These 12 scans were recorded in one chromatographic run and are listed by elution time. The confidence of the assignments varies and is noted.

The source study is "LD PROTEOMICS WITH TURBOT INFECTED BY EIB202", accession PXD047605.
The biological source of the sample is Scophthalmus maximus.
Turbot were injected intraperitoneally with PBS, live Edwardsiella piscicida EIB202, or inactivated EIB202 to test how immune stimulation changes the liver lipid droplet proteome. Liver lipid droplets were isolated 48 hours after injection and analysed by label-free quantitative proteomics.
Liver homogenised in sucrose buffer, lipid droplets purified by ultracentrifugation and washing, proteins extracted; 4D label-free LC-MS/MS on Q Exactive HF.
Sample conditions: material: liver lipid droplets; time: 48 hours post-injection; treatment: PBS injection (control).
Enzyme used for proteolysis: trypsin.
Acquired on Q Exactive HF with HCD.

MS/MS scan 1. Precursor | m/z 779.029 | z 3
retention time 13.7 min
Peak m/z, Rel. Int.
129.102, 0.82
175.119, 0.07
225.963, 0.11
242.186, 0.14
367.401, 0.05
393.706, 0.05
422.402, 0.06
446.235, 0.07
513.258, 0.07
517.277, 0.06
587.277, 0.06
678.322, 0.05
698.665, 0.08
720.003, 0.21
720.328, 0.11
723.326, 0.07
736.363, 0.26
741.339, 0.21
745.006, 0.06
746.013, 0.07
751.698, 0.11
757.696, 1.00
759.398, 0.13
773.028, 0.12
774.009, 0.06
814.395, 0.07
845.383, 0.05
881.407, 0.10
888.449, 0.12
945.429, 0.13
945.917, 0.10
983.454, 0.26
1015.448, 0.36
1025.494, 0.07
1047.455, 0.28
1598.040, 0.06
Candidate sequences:
1. LKGM(+15.99)EAEM(+31.99)IQMHEELAAAER	20%
2. LKGM(+15.99)EAEMIQM(+31.99)HEELAAAER	15%
The doubt is over which residue is modified.
Fragment ions (top candidate): p-CH4SO+++ 757.696 | y18-CH4SO++ 1015.448 | y18++ 1047.455 | y19+++ 741.339 | b2+ 242.186 | y7+ 759.398 | b16++ 945.429 | p-H2O+++ 773.028 | y8+ 888.449 | y1+ 175.119 | y9++ 513.258 | y9+ 1025.494 | b4+ 446.235 | y5+ 517.277 | y14++ 845.383

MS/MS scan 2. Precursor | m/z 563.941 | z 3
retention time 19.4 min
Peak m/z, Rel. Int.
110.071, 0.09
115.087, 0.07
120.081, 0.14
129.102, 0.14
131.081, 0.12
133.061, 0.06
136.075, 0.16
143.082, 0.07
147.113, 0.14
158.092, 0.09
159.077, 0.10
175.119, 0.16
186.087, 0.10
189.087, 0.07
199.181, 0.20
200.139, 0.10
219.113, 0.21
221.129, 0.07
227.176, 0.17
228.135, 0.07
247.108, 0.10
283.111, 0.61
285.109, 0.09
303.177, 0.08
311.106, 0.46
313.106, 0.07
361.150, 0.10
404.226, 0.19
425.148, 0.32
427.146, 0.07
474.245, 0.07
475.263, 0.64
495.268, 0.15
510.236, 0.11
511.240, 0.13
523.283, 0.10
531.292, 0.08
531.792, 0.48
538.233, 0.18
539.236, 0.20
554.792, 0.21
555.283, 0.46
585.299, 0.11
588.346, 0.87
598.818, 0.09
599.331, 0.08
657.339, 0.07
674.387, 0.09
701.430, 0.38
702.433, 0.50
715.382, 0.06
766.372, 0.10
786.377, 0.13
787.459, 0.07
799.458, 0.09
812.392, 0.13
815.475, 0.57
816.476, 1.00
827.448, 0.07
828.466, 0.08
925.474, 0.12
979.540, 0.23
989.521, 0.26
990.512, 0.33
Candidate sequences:
1. ASGN(+0.98)YATVISHNPETK	55%
Fragment ions: y10-NH3++ 554.792 | imm Y 136.075 | y1-H2O+ 129.102 | y1+ 147.113 | y7+ 812.392 | a2+ 131.081 | y8+ 925.474 | y14++ 766.372 | b2+ 159.077 | y11++ 598.818 | imm H 110.071

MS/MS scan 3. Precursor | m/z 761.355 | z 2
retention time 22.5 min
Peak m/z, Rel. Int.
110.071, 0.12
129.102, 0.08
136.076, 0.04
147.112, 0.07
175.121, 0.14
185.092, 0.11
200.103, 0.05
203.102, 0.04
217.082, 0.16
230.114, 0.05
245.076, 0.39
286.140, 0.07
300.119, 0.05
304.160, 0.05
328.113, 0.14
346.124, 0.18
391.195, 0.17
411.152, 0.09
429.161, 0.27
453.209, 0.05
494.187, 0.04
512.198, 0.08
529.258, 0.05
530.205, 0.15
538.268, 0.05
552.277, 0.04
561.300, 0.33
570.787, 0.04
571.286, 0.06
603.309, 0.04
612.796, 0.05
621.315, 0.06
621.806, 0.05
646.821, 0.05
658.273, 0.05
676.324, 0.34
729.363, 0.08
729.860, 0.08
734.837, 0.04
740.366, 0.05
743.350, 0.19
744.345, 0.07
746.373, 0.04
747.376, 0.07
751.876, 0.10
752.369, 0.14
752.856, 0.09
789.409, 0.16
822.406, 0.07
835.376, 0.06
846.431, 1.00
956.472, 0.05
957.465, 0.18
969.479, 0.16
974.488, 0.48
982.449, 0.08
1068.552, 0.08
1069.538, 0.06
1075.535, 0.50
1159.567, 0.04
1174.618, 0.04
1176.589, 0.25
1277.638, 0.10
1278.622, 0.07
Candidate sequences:
1. DETTTQGLDGLSER	99%
Fragment ions: y8+ 846.431 | y10+ 1075.535 | y9+ 974.488 | b2+ 245.076 | y6+ 676.324 | y5+ 561.300 | b4-H2O+ 429.161 | y11+ 1176.589 | b3+ 346.124 | y9-NH3+ 957.465 | y3+ 391.195 | y7+ 789.409 | a2+ 217.082 | b5-H2O+ 530.205 | b3-H2O+ 328.113 | y1+ 175.121 | internal TT-H2O 185.092 | y12+ 1277.638 | internal GLD 286.140 | y9-H2O+ 956.472 | y10++ 538.268 | b6-H2O+ 658.273 | y2+ 304.160 | internal TQ 230.114 | y11-NH3+ 1159.567 | internal TT 203.102

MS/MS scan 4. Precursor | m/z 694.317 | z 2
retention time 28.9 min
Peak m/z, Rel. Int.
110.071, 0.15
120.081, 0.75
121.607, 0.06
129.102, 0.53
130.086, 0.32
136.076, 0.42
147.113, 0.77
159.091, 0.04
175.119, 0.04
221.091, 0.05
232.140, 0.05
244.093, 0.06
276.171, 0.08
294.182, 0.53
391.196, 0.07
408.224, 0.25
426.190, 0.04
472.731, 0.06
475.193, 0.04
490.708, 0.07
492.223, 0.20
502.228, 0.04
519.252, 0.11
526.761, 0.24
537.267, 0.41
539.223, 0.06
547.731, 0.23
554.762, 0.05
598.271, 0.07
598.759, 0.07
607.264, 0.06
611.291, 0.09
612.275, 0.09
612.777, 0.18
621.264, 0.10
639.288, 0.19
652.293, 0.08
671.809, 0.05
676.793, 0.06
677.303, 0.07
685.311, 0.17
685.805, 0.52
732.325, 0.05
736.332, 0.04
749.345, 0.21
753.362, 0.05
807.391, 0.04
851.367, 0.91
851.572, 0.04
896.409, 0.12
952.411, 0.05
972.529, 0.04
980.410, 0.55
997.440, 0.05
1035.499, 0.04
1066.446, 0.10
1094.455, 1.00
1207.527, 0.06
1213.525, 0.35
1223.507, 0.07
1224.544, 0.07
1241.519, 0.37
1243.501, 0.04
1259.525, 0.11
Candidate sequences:
1. YGDRFPDENFK	99%
Fragment ions: b9+ 1094.455 | b7+ 851.367 | y1+ 147.113 | imm F 120.081 | b8+ 980.410 | y2+ 294.182 | y1-H2O+ 129.102 | p-NH3++ 685.805 | imm Y 136.076 | y4+ 537.267 | b10+ 1241.519 | a10+ 1213.525 | y1-NH3+ 130.086 | y3+ 408.224 | y8++ 526.761 | b9++ 547.731 | y6+ 749.345 | b4+ 492.223 | b5+ 639.288 | p-H2O++ 685.311 | y7+ 896.409 | y4-H2O+ 519.252 | b10++ 621.264 | a5+ 611.291 | y5+ 652.293 | y2-H2O+ 276.171 | y3-NH3+ 391.196 | b8++ 490.708 | b10-H2O+ 1223.507 | internal EN 244.093 | y10-NH3+ 1207.527 | b2+ 221.091 | y6-NH3+ 732.325 | a8+ 952.411 | b7++ 426.190 | b4-NH3+ 475.193

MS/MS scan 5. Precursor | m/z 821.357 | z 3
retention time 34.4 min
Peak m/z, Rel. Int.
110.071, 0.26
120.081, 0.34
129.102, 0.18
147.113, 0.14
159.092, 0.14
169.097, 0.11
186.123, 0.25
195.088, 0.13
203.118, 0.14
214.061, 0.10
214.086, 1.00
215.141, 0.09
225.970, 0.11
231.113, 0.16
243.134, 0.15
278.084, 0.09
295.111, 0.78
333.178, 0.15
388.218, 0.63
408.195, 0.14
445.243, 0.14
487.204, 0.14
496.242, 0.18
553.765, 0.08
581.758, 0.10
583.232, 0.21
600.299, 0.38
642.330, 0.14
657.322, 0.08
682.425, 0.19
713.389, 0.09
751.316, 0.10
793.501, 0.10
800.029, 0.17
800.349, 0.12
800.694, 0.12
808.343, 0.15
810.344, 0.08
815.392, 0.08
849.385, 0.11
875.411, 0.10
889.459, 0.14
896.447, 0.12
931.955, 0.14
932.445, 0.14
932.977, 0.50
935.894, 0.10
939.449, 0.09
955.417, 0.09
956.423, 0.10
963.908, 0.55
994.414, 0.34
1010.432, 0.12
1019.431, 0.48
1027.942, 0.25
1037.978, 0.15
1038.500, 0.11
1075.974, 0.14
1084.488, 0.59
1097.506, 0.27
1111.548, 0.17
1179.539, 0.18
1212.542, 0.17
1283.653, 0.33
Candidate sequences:
1. FM(+15.99)IQGGDFSNHN(+0.98)GTGGESIYGEK	90%
Fragment ions: b2+ 295.111 | y21++ 1084.488 | y19++ 963.908 | y20-NH3++ 1019.431 | imm F 120.081 | y11+ 1097.506 | imm H 110.071 | y20++ 1027.942 | y4+ 496.242 | y1-H2O+ 129.102 | y12+ 1212.542 | p-CH4SO+++ 800.029 | b2-CH4SO+ 231.113 | y3+ 333.178 | y21-NH3++ 1075.974 | y1+ 147.113 | b3+ 408.195 | y16++ 849.385 | y9+ 939.449 | b16-H2O++ 810.344

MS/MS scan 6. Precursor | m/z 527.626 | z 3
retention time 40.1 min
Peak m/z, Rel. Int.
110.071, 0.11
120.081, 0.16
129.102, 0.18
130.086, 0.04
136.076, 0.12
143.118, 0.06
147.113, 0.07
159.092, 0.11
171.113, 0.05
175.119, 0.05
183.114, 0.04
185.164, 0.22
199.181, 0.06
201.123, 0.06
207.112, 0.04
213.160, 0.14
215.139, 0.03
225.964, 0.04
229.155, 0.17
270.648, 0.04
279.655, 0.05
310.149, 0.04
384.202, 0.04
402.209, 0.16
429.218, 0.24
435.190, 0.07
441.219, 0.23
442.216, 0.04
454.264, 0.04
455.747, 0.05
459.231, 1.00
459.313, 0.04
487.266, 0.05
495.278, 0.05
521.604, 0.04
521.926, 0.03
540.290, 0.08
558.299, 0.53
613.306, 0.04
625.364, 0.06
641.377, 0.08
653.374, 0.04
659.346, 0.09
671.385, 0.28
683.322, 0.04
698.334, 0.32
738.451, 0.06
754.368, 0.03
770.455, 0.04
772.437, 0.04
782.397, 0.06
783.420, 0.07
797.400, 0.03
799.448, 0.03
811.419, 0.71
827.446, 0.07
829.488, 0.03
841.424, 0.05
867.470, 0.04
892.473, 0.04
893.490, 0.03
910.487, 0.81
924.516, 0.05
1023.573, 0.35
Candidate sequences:
1. KPDIDEIVLVGGST(-18.01)R	55%
2. KPDIDEIVLVGGS(-18.01)TR	35%
The doubt is over which residue is modified.
Fragment ions (top candidate): y5+ 459.231 | b8+ 910.487 | b7+ 811.419 | y6+ 558.299 | b9+ 1023.573 | b6+ 698.334 | y7+ 671.385 | y5-H2O+ 441.219 | internal IV-CO 185.164 | y4+ 402.209 | internal IV 213.160 | y6-H2O+ 540.290 | a7+ 783.420 | b8++ 455.747 | y6++ 279.655 | y1+ 175.119 | y8+ 770.455 | internal PDIDEI 683.322 | y7-H2O+ 653.374 | y6-H2O++ 270.648 | b4+ 454.264 | y4-H2O+ 384.202 | b8-H2O+ 892.473

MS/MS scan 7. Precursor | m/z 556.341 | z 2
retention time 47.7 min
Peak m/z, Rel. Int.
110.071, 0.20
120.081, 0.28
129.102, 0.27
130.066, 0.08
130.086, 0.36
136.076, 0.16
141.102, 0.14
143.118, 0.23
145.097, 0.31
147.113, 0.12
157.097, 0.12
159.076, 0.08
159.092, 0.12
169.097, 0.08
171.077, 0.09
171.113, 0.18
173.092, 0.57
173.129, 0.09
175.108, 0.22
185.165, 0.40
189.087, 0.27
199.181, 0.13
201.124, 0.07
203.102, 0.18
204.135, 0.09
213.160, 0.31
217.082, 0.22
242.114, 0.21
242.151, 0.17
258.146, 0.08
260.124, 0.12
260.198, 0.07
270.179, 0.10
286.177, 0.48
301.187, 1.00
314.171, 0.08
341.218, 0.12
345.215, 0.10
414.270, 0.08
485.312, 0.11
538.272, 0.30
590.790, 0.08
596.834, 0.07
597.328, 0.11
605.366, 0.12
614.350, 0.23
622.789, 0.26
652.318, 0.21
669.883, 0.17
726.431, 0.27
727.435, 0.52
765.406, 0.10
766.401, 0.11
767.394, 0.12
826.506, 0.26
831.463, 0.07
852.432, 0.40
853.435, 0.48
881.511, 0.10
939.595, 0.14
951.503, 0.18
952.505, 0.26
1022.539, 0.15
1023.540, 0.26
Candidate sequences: no peptide assigned

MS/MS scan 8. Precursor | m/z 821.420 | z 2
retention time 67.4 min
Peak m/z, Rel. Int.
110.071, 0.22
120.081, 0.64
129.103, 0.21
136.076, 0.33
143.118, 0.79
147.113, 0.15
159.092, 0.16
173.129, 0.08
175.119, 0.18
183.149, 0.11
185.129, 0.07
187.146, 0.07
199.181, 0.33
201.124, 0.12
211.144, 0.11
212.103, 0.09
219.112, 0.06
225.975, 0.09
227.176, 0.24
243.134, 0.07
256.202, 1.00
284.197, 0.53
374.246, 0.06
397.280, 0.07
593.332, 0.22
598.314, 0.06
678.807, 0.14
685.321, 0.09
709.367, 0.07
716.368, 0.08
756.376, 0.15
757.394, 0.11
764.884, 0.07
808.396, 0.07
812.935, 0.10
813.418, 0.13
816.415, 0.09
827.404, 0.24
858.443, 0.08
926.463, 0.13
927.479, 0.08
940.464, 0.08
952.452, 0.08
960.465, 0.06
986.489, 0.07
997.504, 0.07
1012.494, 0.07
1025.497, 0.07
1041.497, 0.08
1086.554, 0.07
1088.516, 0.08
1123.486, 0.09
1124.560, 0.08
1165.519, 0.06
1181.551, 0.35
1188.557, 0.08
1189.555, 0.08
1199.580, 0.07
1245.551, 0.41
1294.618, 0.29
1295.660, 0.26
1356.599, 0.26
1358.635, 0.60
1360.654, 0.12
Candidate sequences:
1. (+57.02)-IIIGM(+15.99)DVAASEFFR	60%
Fragment ions: a2+ 256.202 | a1+ 143.118 | imm F 120.081 | y12+ 1358.635 | b2+ 284.197 | y11+ 1245.551 | y11-CH4SO+ 1181.551 | internal II-CO 199.181 | internal II 227.176 | y7+ 827.404 | y1+ 175.119 | y6+ 756.376 | y8+ 926.463 | y5+ 685.321 | y9+ 1041.497 | b6+ 716.368 | y10+ isotope 1189.555 | y10+ 1188.557 | b3+ 397.280

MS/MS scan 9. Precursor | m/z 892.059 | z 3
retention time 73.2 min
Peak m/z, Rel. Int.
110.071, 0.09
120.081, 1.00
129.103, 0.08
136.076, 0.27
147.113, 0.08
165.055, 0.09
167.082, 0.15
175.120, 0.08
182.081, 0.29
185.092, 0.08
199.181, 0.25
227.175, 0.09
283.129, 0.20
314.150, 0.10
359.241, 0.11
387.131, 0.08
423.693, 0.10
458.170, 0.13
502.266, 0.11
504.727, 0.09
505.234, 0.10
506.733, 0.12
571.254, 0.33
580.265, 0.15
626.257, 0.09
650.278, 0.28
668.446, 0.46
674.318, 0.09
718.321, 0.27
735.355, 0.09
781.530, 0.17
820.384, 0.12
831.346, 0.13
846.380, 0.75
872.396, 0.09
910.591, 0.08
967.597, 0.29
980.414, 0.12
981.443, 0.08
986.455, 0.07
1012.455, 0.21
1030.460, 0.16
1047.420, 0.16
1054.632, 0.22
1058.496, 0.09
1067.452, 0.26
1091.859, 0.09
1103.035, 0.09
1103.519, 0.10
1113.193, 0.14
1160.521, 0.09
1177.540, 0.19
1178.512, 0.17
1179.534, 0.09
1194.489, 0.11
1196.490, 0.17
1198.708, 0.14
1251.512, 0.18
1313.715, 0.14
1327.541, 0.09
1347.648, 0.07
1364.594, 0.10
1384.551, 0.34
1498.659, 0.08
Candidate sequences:
1. C(+57.02)PEALFQPSFLGMESC(+57.02)GIHETTY	99%
Fragment ions: imm F 120.081 | b7+ 846.380 | y12+ 1384.551 | b5+ 571.254 | y1+ 182.081 | y5+ 650.278 | imm Y 136.076 | b6+ 718.321 | y9+ 1067.452 | b9-H2O+ 1012.455 | y2+ 283.129 | b10+ 1177.540 | y10+ 1196.490 | b9+ 1030.460 | internal PS-H2O 167.082 | b4+ 458.170 | y7+ 820.384 | y8+ 980.414 | internal PSFLG 502.266 | y11+ 1327.541 | b10-NH3+ 1160.521 | imm H 110.071 | internal PS 185.092 | b3+ 387.131 | b12+ 1347.648

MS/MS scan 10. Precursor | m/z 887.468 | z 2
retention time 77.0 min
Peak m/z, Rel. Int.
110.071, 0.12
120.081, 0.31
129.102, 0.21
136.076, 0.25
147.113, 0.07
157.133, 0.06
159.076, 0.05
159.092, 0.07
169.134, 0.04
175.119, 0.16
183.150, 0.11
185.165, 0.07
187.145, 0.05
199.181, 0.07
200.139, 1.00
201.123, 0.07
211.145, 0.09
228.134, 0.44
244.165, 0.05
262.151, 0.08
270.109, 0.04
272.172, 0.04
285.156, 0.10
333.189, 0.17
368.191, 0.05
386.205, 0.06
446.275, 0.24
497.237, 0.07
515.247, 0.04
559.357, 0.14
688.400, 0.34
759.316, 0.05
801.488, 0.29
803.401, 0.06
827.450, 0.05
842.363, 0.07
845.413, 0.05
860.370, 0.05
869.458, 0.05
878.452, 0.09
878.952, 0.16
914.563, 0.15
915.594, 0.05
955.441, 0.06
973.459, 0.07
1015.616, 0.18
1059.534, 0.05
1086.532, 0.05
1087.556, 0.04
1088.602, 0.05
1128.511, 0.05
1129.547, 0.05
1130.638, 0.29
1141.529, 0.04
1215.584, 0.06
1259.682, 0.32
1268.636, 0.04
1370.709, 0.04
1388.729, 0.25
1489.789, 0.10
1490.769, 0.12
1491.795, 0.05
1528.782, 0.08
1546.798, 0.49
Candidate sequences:
1. (+57.02)-GLGTEEDTLIEILASR	60%
Fragment ions: a2+ 200.139 | y14+ 1546.798 | b2+ 228.134 | y6+ 688.400 | y11+ 1259.682 | y7+ 801.488 | y10+ 1130.638 | y12+ 1388.729 | y4+ 446.275 | y9+ 1015.616 | y3+ 333.189 | p-NH3++ 878.952 | y1+ 175.119 | y8+ 914.563 | y5+ 559.357 | y13+ 1489.789 | b3+ 285.156 | p-H2O++ 878.452 | y14-H2O+ 1528.782 | y2+ 262.151 | b5-H2O+ 497.237 | b8-H2O+ 842.363 | b9+ 973.459 | b9-H2O+ 955.441 | b11+ 1215.584 | b4+ 386.205 | b7+ 759.316 | b4-H2O+ 368.191 | internal GT 159.076 | b8+ 860.370 | b10+ 1086.532 | y12-H2O+ 1370.709 | b5+ 515.247

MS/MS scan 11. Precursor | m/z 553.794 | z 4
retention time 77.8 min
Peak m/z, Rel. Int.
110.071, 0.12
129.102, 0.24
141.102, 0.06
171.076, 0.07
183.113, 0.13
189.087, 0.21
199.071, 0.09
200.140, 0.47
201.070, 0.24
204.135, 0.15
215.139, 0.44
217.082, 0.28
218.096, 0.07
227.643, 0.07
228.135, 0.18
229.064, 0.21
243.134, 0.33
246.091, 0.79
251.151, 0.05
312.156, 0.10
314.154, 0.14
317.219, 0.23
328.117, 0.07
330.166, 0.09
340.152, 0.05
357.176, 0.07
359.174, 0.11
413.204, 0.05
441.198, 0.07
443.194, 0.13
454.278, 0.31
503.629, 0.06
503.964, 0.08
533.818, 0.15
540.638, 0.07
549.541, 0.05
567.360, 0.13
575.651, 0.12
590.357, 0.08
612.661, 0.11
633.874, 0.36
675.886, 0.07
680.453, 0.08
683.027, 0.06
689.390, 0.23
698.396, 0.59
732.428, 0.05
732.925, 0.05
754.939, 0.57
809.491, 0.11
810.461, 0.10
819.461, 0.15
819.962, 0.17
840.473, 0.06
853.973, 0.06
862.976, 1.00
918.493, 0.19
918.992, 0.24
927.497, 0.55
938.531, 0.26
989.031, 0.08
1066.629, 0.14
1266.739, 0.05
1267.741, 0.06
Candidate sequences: none found

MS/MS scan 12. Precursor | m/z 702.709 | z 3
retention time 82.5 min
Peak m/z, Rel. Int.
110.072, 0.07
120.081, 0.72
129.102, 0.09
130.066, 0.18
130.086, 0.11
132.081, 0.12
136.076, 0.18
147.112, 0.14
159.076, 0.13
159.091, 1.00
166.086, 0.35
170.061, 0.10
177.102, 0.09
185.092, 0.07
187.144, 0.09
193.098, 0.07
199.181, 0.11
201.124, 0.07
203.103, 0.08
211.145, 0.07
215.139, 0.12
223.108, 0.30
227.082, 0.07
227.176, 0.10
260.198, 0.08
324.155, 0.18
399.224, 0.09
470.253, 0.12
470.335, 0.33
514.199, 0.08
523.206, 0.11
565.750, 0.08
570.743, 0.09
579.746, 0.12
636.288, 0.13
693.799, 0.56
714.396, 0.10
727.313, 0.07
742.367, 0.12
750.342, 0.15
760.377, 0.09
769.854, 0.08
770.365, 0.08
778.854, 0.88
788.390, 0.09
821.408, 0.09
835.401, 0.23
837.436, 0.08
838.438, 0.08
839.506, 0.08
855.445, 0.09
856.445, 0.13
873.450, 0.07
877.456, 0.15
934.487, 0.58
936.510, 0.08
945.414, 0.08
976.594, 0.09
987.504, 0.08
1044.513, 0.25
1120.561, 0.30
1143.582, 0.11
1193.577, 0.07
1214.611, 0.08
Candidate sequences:
1. TTLTVDELLWGYEDPLLK	99%
Fragment ions: imm W 159.091 | y8+ 934.487 | y4+ 470.335 | y9+ 1120.561 | imm Y 136.076 | y7+ 877.456 | y1+ 147.112 | b7-H2O+ 742.367 | y1-NH3+ 130.086 | y6+ 714.396 | b8-H2O+ 855.445 | y1-H2O+ 129.102 | y3++ 187.144 | b4-H2O+ 399.224 | b7+ 760.377 | b2+ 203.103 | y2+ 260.198 | b2-H2O+ 185.092 | b8+ 873.450